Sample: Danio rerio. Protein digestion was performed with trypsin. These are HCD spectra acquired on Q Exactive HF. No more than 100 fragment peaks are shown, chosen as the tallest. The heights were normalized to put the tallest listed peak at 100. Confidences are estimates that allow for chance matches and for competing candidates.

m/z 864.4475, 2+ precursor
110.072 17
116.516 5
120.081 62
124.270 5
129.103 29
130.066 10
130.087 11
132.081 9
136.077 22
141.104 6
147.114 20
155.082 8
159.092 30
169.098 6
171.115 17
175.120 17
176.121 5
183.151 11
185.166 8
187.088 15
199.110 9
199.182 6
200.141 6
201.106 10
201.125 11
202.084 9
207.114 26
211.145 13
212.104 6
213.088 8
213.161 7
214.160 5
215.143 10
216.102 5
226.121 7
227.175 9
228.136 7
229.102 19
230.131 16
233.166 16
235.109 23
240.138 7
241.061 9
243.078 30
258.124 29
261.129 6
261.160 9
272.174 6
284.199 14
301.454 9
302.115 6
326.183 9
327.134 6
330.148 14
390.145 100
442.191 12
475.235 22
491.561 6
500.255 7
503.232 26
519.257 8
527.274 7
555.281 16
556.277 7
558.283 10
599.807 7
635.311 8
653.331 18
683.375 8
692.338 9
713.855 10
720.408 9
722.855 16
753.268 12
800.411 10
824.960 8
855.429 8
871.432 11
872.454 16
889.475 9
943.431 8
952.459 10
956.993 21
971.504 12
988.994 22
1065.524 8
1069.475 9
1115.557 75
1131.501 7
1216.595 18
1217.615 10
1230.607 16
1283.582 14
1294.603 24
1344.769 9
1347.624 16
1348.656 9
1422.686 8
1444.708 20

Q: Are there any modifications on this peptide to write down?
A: Negative.

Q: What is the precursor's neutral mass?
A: Mass (neutral) 1726.880 Da, computed as (m/z − 1.00728) × 2.

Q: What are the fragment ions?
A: [(175.12, "y1 +R"), (889.48, "y7"), (1115.56, "y9 +PE"), (558.28, "y9^2"), (1216.60, "y10 +T"), (1347.62, "y11 +M"), (1444.71, "y12 +P"), (722.86, "y12^2"), (171.12, "b2 +IG"), (284.20, "b3 +L"), (599.81, "y10-H2O^2"), (713.86, "y12-H2O^2"), (855.43, "precursor-H2O^2")]

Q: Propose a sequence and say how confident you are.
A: IGLPMTPEELLEETR
Match confidence: 99%

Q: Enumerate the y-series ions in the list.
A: y1, y7, y9, y10, y11 and y12.

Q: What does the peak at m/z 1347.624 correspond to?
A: Assignment for m/z 1347.624: y11, i.e. the last 11 residues (MTPEELLEETR), charge 1+.

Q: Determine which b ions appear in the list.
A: b2 and b3.

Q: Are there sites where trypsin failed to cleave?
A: None present.